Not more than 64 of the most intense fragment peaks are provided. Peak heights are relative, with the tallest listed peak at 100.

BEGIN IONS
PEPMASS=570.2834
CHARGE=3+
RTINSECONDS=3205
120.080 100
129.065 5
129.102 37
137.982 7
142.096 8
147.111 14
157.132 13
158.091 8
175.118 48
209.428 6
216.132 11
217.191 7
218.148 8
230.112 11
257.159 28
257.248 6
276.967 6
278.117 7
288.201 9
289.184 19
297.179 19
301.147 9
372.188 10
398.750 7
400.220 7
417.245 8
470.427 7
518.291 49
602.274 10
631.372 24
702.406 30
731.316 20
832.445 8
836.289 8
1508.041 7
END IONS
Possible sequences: {"SKEADAEFEAITQAAK": "near certain, 99%"}
Formula: C73H117N19O28 | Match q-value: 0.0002 | Organism: Nitrospira moscoviensis | Precursor neutral mass: 1707.828 Da
Peak identities: F immonium (120.080), y(1)-H2O (129.102), y(1) (147.111), b(2) (216.132), y(2) (218.148), int(TQ) (230.112), y(3) (289.184), int(TQA) (301.147), int(TQAA) (372.188), y(4)-NH3 (400.220), y(4) (417.245), y(5) (518.291), b(6) (602.274), y(6) (631.372), y(7) (702.406), b(7) (731.316)

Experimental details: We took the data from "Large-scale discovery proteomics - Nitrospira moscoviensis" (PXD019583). Species of origin: Nitrospira moscoviensis. Sample details: run type: fraction series; strain: M-1; genome: NZ_CP011801.1; material: cells; medium: NOB mineral salts medium with nitrite; setting: membrane bioreactor, steady state; extract: soluble protein fraction, high pH reversed-phase fractionated; fraction: high pH fraction 2. Digestion protease: trypsin. MS used: Q Exactive.